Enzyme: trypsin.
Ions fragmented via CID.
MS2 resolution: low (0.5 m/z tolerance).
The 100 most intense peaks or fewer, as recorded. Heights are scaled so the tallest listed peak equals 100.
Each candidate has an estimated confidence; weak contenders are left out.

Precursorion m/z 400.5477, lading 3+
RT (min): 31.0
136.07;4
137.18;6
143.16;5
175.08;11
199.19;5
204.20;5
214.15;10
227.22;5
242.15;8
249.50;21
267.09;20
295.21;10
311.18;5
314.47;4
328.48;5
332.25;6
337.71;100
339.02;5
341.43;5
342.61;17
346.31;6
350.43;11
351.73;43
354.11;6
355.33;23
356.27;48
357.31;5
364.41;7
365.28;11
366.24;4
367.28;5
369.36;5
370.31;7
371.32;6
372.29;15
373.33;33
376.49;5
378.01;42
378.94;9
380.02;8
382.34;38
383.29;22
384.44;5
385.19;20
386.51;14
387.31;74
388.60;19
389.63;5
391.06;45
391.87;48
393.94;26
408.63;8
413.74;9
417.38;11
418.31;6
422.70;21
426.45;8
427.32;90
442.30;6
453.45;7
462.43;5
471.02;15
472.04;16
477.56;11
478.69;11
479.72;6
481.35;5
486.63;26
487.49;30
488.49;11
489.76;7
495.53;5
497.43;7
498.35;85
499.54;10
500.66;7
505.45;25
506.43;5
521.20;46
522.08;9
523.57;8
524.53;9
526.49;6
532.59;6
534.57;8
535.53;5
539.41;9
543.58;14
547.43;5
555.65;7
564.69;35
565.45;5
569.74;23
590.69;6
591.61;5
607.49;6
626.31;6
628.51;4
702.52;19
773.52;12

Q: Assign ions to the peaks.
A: y2 at 242.15; y3 at 356.27; y4 at 427.32; y5 at 498.35; y9^2 at 521.20; y10^2 at 564.69; b3 at 295.21; b4 at 442.30; b5 at 539.41; b6 at 702.52; b6^2 at 351.73; b7 at 773.52; b7^2 at 387.31; b8^2 at 422.70; immonium Y at 136.07; y3 M+1 at 357.31; y5 M+1 at 499.54

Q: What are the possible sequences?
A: ASK[Label:13C(6)15N(2)]FPYAANGR[Label:13C(6)15N(4)]
Match probability: 99%

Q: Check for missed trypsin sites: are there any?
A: Zero.

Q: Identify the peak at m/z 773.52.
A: m/z 773.52 is identified as b7, representing the first 7 residues (ASKFPYA), charge 1+.

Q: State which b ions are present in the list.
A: b3, b4, b5, b6, b7 and b8.

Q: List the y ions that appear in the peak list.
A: y2, y3, y4, y5, y9 and y10.